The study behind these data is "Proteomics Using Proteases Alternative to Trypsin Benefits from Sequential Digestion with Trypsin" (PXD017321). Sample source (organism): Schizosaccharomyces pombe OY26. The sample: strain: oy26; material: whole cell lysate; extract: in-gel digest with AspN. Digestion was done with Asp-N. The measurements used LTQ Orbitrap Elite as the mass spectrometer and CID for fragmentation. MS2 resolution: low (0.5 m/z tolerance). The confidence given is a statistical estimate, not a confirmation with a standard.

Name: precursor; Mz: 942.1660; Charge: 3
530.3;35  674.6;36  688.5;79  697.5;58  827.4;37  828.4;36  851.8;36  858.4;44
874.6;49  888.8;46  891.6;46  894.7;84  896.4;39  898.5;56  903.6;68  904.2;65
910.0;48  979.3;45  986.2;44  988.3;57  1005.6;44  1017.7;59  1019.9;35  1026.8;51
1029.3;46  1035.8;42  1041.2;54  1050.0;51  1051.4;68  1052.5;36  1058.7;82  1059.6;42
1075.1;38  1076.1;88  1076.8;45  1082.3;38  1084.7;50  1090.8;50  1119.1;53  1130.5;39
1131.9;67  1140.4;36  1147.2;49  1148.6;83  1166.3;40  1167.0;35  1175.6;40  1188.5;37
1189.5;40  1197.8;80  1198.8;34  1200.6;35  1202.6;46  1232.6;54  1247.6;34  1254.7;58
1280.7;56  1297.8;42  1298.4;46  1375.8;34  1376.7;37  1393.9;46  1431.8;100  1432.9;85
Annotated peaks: 674.6: y6, 1058.7: y10, 1431.8: y13 +PFE, 1041.2: y18++, 697.5: b12++, 1026.8: b18++, 1076.1: b19++ +V, 1140.4: b20++ +K, 1197.8: b21++ +D, 1297.8: b23++ +IS, 1059.6: y10 isotope, 1432.9: y13 isotope
Interpretation: DENGSIKLFNKFPFEGVEVKDISLV
Certainty: 90%
Explained intensity: 23%
Backbone bonds with an ion: 8 of 24
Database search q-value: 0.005
Source protein: Small ribosomal subunit protein uS7A (rps5, O14277)
Residues: 13-37